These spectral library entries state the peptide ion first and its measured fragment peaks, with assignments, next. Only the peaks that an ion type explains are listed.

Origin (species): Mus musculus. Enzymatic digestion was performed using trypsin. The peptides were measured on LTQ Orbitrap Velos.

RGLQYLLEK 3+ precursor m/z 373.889
86.097: 860 Imm-L/I
112.087: 38 Imm-R-NH3
130.087: 490 y1-NH3
131.092: 32 y1-NH3 M+1
136.076: 692 Imm-Y
147.113: 999 y1
199.180: 646 int(LL-CO)
214.129: 199 b2
215.138: 123 int(LE-CO)
227.175: 205 int(LL)
243.131: 59 int(LE)
258.144: 261 y2-H2O
276.155: 152 y2
299.219: 277 a3
327.213: 291 b3
389.239: 153 y3
427.277: 137 a4
438.244: 32 b4-NH3
455.272: 248 b4
502.324: 64 y4
590.341: 146 a5
618.332: 52 b5
P(correct): 0.99